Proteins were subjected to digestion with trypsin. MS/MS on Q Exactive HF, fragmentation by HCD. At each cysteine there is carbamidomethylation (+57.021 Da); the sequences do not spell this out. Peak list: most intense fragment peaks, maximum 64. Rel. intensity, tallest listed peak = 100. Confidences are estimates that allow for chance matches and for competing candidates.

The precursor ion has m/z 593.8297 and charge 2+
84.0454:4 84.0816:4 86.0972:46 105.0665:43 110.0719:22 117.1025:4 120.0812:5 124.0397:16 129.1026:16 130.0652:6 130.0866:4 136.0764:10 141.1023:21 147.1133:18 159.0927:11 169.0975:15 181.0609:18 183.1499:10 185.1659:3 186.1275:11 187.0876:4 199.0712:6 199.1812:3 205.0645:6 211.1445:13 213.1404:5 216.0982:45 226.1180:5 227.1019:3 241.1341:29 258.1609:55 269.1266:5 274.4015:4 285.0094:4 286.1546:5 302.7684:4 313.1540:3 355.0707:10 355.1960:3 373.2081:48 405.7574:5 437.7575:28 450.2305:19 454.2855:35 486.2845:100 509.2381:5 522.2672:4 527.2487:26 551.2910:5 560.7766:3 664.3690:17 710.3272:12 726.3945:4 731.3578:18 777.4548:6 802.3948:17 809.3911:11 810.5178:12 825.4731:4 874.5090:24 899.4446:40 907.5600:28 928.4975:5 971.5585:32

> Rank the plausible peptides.
SQPPLLTGM(ox)VK
Certainty: high

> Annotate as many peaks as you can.
m/z 486.2845: y9^2
m/z 86.0972: imm. L/I
m/z 216.0982: b2
m/z 454.2855: y9-CH4SO^2
m/z 971.5585: y9
m/z 437.7575: y8^2
m/z 907.5600: y9-CH4SO
m/z 874.5090: y8
m/z 147.1133: y1
m/z 664.3690: y6
m/z 129.1026: y1-H2O
m/z 777.4548: y7
m/z 199.0712: b2-NH3
m/z 405.7574: y8-CH4SO^2
m/z 551.2910: y5
m/z 84.0816: imm. K-NH3
m/z 130.0866: y1-NH3
m/z 84.0454: imm. Q-NH3
m/z 313.1540: b3

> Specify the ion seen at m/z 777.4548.
You are looking at y7 at m/z 777.4548, which corresponds to the last 7 residues (LLTGMVK), charge 1+.

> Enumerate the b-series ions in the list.
b2 and b3.

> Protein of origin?
Trehalase (Treh, Q9W2M2), residues 247 to 257; it is shared, with other genes numbering 1.

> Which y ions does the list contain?
y1, y5, y6, y7, y8 and y9.